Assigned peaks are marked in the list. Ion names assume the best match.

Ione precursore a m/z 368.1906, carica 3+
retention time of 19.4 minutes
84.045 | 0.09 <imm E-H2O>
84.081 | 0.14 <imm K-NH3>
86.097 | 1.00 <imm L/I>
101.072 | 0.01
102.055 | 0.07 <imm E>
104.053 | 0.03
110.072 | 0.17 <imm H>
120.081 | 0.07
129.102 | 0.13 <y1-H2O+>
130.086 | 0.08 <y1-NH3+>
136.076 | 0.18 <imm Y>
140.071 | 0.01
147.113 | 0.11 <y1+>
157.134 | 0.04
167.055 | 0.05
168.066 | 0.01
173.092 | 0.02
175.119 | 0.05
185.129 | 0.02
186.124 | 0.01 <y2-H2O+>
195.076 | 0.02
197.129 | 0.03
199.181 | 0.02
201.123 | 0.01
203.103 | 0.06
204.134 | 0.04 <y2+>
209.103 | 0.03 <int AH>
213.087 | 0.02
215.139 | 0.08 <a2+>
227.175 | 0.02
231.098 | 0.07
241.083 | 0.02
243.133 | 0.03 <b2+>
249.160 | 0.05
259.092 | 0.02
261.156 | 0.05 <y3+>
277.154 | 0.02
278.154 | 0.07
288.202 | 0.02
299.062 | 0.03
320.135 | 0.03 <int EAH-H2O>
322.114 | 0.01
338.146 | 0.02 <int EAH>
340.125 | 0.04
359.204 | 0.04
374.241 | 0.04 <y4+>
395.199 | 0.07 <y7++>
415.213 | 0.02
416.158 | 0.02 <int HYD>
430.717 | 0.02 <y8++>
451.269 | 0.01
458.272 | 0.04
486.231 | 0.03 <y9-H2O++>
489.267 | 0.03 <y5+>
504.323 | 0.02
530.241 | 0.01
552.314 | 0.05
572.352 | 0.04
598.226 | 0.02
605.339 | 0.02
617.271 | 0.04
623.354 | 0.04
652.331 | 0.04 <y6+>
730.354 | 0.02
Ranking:
* IEAHYDIGGK	99%
PTMs: none
Elemental formula: C49H75N13O16
Theoretical neutral mass: 1101.5455 Da
Precursor error: +4.1 ppm
Matched intensity: 67%
Bonds covered: 8 of 9
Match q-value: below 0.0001
Observed mass: 1101.550 Da
Probable co-eluting peptide: IEELSDHMK (3+), giving 278.154 y2+ | 415.213 y3+ | 530.241 y4+ | 617.271 y5+ | 730.354 y6+

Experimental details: Apparently 1 µg total protein injected on a Q Exactive with a 12 cm column at room temperature; acetic acid may have been used in extraction. Protein cleavage by trypsin. Tandem mass spectra were obtained by HCD.